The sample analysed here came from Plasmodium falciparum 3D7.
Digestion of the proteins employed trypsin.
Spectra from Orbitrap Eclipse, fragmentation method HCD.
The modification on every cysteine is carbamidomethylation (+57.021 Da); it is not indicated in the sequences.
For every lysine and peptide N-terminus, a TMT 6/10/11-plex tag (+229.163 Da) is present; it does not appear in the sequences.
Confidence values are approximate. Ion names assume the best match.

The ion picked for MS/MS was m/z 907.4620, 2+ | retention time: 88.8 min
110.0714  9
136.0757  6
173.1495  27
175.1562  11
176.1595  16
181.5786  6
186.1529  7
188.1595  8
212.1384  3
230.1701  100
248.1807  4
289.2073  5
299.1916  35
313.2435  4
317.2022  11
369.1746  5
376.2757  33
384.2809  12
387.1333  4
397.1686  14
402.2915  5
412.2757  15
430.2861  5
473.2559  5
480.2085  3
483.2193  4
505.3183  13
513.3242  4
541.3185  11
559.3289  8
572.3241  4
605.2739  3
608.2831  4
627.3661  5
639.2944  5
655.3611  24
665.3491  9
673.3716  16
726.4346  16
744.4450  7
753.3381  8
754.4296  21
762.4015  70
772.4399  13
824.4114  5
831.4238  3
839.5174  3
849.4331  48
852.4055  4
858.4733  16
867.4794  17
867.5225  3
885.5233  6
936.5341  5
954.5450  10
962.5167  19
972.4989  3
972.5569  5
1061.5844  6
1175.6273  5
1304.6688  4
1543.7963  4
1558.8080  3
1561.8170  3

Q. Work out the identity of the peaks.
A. y1 at 376.2757 | y2 at 505.3183 | y3 at 665.3491 | y4 at 762.4015 | y5 at 849.4331 | y6 at 962.5167 | y7 at 1061.5844 | y8 at 1175.6273 | y9 at 1304.6688 | b1 at 397.1686 | b3 at 639.2944 | b4 at 753.3381 | b5 at 852.4055 | y5-H2O at 831.4238 | b2-H3PO4 at 412.2757 | b3-H3PO4 at 541.3185 | b4-H3PO4 at 655.3611 | b5-H3PO4 at 754.4296 | b7-H3PO4 at 954.5450 | a1 at 369.1746 | a5 at 824.4114 | precursor-H3PO4(2+) at 858.4733 | int. PCE at 387.1333 | cleaved tag at 230.1701

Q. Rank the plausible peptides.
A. S(+79.97)IENVISPCEK
Confidence: 99%